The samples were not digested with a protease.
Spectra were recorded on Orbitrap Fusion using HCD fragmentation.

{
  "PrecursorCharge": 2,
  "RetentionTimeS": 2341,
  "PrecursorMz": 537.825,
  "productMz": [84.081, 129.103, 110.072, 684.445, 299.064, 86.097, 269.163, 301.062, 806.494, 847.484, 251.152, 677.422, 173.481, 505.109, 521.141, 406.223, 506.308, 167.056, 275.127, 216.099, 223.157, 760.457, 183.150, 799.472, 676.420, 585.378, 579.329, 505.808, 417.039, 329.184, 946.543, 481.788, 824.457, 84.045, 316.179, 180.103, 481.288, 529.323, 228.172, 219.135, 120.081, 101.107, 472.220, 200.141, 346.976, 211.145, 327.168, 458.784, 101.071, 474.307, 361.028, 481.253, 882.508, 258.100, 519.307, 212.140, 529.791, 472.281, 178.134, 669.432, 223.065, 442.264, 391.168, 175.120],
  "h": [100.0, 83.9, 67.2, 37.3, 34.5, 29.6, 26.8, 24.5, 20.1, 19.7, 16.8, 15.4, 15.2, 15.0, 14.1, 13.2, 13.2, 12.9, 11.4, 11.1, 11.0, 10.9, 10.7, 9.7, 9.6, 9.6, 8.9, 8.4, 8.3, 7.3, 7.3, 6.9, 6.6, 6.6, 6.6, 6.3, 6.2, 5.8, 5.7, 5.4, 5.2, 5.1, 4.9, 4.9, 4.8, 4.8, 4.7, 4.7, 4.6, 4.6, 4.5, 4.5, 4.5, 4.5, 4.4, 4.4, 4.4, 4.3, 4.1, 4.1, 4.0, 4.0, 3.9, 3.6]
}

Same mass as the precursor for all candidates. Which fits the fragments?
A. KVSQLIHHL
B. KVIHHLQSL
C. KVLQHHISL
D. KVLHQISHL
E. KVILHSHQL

A.

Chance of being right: 99%
Matched peaks:
m/z 84.08: K-NH3 immonium
m/z 110.07: H immonium
m/z 86.10: L/I immonium
m/z 269.16: y2
m/z 806.49: b7
m/z 847.48: y7
m/z 251.15: y2-H2O
m/z 406.22: y3
m/z 760.46: y6
m/z 329.18: int. SQL
m/z 84.05: Q-NH3 immonium
m/z 228.17: b2
m/z 101.11: a1
m/z 211.15: b2-NH3
m/z 101.07: Q immonium
m/z 519.31: y4
m/z 472.28: b8^2
m/z 669.43: b6